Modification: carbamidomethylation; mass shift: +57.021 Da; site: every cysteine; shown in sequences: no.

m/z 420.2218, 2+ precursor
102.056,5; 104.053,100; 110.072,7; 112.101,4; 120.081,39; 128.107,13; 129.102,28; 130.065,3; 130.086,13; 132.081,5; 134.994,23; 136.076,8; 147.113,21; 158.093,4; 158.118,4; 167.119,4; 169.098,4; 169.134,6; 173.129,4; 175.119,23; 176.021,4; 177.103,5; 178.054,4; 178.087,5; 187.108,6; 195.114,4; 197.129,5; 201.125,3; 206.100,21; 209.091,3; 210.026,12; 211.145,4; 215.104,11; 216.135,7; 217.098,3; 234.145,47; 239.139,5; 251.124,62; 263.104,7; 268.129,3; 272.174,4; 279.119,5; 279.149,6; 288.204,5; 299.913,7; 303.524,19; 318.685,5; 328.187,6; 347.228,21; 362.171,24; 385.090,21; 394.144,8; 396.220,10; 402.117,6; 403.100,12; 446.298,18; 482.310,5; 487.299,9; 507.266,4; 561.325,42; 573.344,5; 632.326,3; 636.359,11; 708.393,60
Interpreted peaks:
y1	147.11
y2	234.15
y3	347.23
y4	446.30
y5	561.33
y6	708.39
b2	279.12
b3	394.14
y1-H2O	129.10
y1-NH3	130.09
y2-H2O	216.14
a2	251.12
internal IS-CO	173.13
internal DV-CO	187.11
internal IS	201.13
internal DV	215.10
internal FD	263.10
internal DVI	328.19
internal FDV	362.17
imm M	104.05
imm F	120.08
Peptide: MFDVISK [99%]
Chemical formula: C38H62N8O11S
Error: +3.8 ppm
Explained intensity: 62%
Source protein: Aspartokinase (KB449_10255, A0ABT6TFK0)
Location: 359-365
Neutral mass: 838.429 Da
Stretches of unproven order: none

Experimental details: Organism of origin: Cohnella sp. Proteolytic enzyme: trypsin. The measurements used Q Exactive HF as the mass spectrometer and HCD for fragmentation.